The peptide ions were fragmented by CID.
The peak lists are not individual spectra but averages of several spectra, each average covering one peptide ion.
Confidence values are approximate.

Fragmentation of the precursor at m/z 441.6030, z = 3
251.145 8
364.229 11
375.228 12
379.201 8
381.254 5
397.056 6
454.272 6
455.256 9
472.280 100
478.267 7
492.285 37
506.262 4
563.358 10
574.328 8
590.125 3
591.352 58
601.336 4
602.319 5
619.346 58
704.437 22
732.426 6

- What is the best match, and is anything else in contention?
  IHLQVIFPISR (99%)

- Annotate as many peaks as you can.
  b2 251.145 | b3 364.229 | y3 375.228 | int. HLQ 379.201 | y4-H2O 454.272 | y4-NH3 455.256 | y4 472.280 | int. HLQV 478.267 | b4 492.285 | a5 563.358 | b5-NH3 574.328 | b5 591.352 | y5-H2O 601.336 | y5-NH3 602.319 | y5 619.346 | b6 704.437 | y6 732.426

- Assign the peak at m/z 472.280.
  That peak, m/z 472.280, is y4: the last 4 residues (PISR), charge 1+.

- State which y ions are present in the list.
  y3, y4, y5 and y6.

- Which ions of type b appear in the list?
  b2, b3, b4, b5 and b6.